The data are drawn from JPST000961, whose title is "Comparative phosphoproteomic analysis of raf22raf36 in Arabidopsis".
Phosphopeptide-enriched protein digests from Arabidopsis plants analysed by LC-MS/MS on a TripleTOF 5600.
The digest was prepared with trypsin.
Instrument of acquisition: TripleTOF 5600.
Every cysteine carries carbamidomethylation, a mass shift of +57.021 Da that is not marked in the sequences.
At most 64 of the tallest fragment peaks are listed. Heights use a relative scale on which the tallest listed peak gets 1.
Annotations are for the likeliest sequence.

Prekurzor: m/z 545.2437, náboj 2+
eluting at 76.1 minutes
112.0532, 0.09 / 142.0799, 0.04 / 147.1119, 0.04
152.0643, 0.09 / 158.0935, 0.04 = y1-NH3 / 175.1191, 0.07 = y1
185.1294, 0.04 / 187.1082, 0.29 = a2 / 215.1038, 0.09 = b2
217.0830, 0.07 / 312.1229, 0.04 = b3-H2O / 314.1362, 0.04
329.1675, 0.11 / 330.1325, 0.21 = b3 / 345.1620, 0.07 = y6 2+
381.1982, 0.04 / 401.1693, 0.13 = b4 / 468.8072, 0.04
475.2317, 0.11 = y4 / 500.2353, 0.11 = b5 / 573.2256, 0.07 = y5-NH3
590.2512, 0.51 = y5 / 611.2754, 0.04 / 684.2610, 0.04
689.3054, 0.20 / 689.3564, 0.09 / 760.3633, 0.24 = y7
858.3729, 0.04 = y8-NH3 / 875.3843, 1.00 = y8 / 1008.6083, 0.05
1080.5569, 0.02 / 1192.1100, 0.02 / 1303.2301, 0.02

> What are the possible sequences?
#1 DVDAVDENGR [0.99]

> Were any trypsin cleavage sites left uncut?
Zero missed sites.